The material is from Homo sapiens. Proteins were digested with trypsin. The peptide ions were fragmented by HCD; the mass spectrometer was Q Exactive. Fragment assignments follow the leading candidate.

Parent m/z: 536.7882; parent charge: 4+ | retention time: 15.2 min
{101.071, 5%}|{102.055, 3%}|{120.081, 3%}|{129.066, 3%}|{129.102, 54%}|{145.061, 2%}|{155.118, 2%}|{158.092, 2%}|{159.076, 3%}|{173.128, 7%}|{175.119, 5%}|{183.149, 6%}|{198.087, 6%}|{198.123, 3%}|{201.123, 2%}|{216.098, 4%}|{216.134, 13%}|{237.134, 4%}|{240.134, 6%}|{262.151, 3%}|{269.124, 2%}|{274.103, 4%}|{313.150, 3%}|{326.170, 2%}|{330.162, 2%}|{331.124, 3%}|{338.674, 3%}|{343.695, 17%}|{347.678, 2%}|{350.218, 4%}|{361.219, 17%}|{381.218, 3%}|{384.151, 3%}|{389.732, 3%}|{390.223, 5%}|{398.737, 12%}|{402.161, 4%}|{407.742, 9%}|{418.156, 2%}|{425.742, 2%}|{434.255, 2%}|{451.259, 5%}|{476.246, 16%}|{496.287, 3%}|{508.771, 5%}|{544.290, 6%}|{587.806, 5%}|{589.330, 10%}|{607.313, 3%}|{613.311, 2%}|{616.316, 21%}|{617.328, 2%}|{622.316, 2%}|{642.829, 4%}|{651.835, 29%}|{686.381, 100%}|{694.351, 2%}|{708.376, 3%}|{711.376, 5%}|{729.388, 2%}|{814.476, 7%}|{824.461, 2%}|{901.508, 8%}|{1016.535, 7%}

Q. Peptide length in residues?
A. Number of residues: 20.

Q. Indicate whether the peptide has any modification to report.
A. No.

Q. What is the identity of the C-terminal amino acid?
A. Arginine (R)

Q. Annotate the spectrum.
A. 101.071 -> imm(Q) | 102.055 -> a1 | 129.066 -> internal AG | 145.061 -> internal GS | 158.092 -> y1-NH3 | 159.076 -> internal SA | 173.128 -> internal SI-CO | 175.119 -> y1 | 198.087 -> internal QS-H2O | 198.123 -> internal SK-H2O | 201.123 -> internal SI | 216.098 -> internal QS | 216.134 -> internal SK | 240.134 -> b2-H2O | 262.151 -> y2 | 274.103 -> internal SAD | 326.170 -> internal PID | 331.124 -> internal GSAD | 343.695 -> y6^2 | 361.219 -> y3 | 398.737 -> y7-H2O^2 | 407.742 -> y7^2 | 451.259 -> y8^2 | 476.246 -> y4 | 496.287 -> b4-H2O | 508.771 -> y9^2 | 544.290 -> y10^2 | 587.806 -> y11^2 | 589.330 -> y5 | 607.313 -> y12-H2O^2 | 613.311 -> b12-H2O^2 | 616.316 -> y12^2 | 622.316 -> b12^2 | 642.829 -> y13-H2O^2 | 651.835 -> y13^2 | 686.381 -> y6 | 708.376 -> y14^2 | 711.376 -> b6-H2O | 729.388 -> b6 | 814.476 -> y7 | 824.461 -> b7-H2O | 901.508 -> y8 | 1016.535 -> y9

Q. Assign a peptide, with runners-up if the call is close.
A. EKKQQSIAGSADSKPIDVSR
Confidence: 0.99

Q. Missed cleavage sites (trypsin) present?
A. 2 in total, after K2 and K3.

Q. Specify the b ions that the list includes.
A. b6 and b12.

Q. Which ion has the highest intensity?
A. The peak at m/z 686.381 belongs to y6, i.e. the last 6 residues (PIDVSR), charge 1+.